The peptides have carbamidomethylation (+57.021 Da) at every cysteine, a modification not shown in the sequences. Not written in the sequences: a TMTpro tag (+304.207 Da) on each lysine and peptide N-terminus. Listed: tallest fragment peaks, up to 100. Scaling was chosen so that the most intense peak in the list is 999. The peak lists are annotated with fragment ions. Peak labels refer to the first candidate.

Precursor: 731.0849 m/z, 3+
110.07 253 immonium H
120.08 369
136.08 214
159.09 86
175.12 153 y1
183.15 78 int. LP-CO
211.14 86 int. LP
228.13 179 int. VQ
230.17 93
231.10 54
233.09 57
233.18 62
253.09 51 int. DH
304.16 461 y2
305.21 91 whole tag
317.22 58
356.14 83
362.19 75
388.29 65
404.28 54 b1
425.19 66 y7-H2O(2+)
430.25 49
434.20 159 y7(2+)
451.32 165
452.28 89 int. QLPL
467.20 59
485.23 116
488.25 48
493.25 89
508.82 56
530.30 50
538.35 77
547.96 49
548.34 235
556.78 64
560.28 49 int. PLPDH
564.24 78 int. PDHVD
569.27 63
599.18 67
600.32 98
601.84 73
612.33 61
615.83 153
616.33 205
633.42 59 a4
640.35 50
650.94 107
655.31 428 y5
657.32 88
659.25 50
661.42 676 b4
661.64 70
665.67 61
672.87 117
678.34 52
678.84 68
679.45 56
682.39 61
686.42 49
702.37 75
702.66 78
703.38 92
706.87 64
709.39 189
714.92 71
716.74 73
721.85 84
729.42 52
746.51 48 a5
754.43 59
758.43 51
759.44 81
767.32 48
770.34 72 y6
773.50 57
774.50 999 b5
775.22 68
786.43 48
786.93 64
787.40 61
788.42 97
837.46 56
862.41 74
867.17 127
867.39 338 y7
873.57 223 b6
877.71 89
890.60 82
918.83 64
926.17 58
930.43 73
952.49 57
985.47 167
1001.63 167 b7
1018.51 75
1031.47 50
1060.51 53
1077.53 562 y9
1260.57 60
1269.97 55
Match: VSGILVQLPLPDHVDER (0.99)
Chemical formula: C92[13C]7H164N24[15N]2O29
Precursor error: -0.2 ppm
Explained intensity: 46%
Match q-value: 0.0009
Protein match: Bifunctional methylenetetrahydrofolate dehydrogenase/cyclohydrolase 2, mitochondrial (MTHFD2L, Q9H903)
Protein positions: 140-156
Measured neutral mass: 2190.233 Da
Order not fixed by the main ion series: S2-I4, P9-L10, H13-D15

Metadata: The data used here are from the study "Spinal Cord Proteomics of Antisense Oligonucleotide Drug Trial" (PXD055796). The sample was obtained from Homo sapiens. Digested with trypsin. Run on Orbitrap Astral, fragmented with HCD.